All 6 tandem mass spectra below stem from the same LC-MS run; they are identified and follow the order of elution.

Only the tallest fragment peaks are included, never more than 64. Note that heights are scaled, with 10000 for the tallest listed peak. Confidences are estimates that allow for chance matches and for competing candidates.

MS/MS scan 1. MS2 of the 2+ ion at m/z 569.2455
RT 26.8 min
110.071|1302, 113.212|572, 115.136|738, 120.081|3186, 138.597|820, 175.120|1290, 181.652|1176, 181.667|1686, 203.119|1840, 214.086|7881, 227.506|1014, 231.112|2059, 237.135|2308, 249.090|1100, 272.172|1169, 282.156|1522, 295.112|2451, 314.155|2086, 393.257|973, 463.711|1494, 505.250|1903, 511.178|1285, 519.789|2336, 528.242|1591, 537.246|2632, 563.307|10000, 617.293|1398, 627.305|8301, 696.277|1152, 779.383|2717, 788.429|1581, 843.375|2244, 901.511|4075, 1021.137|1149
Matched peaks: y1 +R = 175.120, y5 = 627.305, y5^2+ = 314.155, y7 +TD = 843.375, b2 +FM(+15.99) = 295.112, y5-CH4SO = 563.307, y5-CH4SO^2+ = 282.156, y7-CH4SO = 779.383, b2-CH4SO = 231.112, prec-CH4SO^2+ = 537.246, Imm-H = 110.071, Imm-F = 120.081
What it could be: {"FM(+15.99)TDPHAM(+15.99)R": 0.90}
PTMs: oxidation on M2 and oxidation on M8; Error: +1.9 ppm; Explained intensity: 50%

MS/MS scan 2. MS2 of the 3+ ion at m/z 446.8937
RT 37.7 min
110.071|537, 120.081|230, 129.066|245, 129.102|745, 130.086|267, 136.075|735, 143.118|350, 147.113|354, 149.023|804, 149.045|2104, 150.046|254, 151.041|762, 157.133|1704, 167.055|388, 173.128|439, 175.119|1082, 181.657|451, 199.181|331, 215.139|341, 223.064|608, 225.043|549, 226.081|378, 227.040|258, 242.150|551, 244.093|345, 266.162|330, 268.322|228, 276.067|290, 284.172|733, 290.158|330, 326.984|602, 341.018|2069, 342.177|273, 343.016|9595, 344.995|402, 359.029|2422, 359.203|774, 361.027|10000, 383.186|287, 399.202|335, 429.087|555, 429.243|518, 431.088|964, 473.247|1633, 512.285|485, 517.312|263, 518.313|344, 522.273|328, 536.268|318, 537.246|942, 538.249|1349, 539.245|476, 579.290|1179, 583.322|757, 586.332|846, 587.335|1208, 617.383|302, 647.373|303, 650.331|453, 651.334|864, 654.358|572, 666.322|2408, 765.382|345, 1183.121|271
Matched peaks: y1 +K = 147.113, y2 +H = 284.172, y3 +D = 399.202, y4 +L = 512.285, y5 +A = 583.322, y6 +A = 654.358, y1-H2O = 129.102, y1-NH3 = 130.086, y2-H2O = 266.162, b5-H2O = 539.245, a2 = 157.133, Imm-H = 110.071
What it could be: {"AIENEQAALDHK": 0.90}
PTMs: none; Error: +1.3 ppm; Explained intensity: 12%

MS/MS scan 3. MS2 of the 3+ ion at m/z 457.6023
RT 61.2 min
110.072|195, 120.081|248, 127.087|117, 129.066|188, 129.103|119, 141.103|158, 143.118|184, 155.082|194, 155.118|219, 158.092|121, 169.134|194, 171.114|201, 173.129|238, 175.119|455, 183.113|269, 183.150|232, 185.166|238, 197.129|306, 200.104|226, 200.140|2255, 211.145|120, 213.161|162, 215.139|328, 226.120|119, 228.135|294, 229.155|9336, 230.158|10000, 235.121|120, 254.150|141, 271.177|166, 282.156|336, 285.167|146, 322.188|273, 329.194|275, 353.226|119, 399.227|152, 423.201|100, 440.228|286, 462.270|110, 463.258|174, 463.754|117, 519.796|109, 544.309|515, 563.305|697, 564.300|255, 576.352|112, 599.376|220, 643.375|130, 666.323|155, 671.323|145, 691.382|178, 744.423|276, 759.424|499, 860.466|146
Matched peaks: y1 +R = 175.119, y3 +PG = 329.194, y5 +PH = 563.305, y5^2+ = 282.156, y7 +PV = 759.424, b2 +AG = 129.066, b3 +A = 200.104, y1-NH3 = 158.092, Imm-H = 110.072
What it could be: {"AGAVLVTPVPHPGR": 0.90}
PTMs: none; Error: +1.5 ppm; Explained intensity: 9%

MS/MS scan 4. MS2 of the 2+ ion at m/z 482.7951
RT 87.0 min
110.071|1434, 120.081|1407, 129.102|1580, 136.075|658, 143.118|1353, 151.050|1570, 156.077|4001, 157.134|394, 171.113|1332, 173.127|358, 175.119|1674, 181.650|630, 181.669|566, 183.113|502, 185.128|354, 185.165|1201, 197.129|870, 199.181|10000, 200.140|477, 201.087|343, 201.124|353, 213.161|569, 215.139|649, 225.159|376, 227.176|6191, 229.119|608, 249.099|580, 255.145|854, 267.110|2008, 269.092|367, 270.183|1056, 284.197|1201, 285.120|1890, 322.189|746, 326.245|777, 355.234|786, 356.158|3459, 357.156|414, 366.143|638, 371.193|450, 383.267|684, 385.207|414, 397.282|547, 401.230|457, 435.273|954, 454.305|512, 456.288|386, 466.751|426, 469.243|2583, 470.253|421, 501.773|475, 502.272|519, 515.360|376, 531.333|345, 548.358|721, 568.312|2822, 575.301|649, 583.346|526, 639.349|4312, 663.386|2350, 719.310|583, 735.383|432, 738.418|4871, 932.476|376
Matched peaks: y1 +H = 156.077, y2 +E = 285.120, y3 +A = 356.158, y4 +L = 469.243, y5 +V = 568.312, y6 +A = 639.349, y7 +V = 738.418, b2 +LL = 227.176, b3 +V = 326.245, b4 +A = 397.282, y2-H2O = 267.110, a2 = 199.181, internal VA-CO = 143.118, internal LA-CO = 157.134, internal VA = 171.113, internal LA = 185.128, internal LV-CO = 185.165, internal AE = 201.087, internal LV = 213.161, internal VAV = 270.183, internal LVA = 284.197, internal AVLA = 355.234, internal LVAV = 383.267, Imm-H = 110.071
What it could be: {"LLVAVLAEH": 0.99}
PTMs: none; Error: +0.3 ppm; Explained intensity: 67%

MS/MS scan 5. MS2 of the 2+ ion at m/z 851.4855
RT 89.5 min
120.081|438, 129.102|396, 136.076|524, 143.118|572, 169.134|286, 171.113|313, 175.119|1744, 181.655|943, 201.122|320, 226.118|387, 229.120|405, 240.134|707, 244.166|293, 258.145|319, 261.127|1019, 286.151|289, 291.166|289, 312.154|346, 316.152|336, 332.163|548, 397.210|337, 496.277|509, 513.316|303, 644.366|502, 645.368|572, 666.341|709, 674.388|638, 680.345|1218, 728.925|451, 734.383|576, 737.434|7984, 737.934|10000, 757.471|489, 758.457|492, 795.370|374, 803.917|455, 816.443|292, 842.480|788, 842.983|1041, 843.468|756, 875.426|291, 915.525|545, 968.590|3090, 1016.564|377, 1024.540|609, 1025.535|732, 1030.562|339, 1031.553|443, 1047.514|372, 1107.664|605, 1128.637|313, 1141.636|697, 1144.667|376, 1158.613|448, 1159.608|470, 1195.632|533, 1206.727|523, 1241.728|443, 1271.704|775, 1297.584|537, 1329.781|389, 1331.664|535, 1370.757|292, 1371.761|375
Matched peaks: y1 +R = 175.119, y6 = 645.368, y7 +L = 758.457, y9 +PL = 968.590, y13^2+ = 737.434, b2 +LD = 229.120, b3 +S = 316.152, b6 +YVR = 734.383, b10 = 1128.637, b11 +I = 1241.728, y2-NH3 = 286.151, y10-NH3 = 1107.664, y11-NH3 = 1206.727, y13-NH3^2+ = 728.925, a2 = 201.122, prec-H2O^2+ = 842.480, prec-NH3^2+ = 842.983, Imm-Y = 136.076, y13^2+ isotope = 737.934
What it could be: {"LDSYVRPLLAISAQR": 0.99}
PTMs: none; Error: -0.5 ppm; Explained intensity: 57%

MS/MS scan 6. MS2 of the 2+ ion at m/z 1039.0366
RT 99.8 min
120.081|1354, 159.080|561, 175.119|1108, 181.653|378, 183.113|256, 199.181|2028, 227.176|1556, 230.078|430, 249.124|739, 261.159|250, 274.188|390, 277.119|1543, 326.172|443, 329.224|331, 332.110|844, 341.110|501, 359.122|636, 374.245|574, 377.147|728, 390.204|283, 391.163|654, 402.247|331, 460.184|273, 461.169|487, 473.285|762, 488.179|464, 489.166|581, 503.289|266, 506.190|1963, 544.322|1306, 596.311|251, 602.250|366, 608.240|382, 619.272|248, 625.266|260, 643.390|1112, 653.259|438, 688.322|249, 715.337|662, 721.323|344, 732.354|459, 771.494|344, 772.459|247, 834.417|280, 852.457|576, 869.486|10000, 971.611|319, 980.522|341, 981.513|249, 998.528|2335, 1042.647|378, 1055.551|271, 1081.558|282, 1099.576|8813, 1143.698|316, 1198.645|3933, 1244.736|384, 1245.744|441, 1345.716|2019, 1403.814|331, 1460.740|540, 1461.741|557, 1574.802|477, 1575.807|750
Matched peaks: y1 +R = 175.119, y2 +V = 274.188, y3 +Q = 402.247, y4 +A = 473.285, y5 +A = 544.322, y6 +V = 643.390, y8 +PE = 869.486, y9 +E = 998.528, y10 +T = 1099.576, y11 +V = 1198.645, y12 +F = 1345.716, y13 +D = 1460.740, b2 +LI = 227.176, b3 +F = 374.245, b4 +E = 503.289, b6 +ND = 732.354, y8-NH3 = 852.457, y9-H2O = 980.522, y10-H2O = 1081.558, b6-NH3 = 715.337, a2 = 199.181, internal ND = 230.078, internal FE-CO = 249.124, internal IF = 261.159, internal FE = 277.119, internal PEV = 326.172, internal END-H2O = 341.110, internal END = 359.122, internal NDF = 377.147, internal IFE = 390.204, internal FEN = 391.163, internal FEND = 506.190, Imm-F = 120.081, y13 isotope = 1461.741
What it could be: {"LIFENDFVTEPEVAAQVR": 0.99}
PTMs: none; Error: +2.8 ppm; Explained intensity: 81%

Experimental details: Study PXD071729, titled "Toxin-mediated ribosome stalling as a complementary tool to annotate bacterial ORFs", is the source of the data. The sample analysed here came from Mycobacterium tuberculosis H37Rv. Cleaved with trypsin. Which instrument? Orbitrap Eclipse.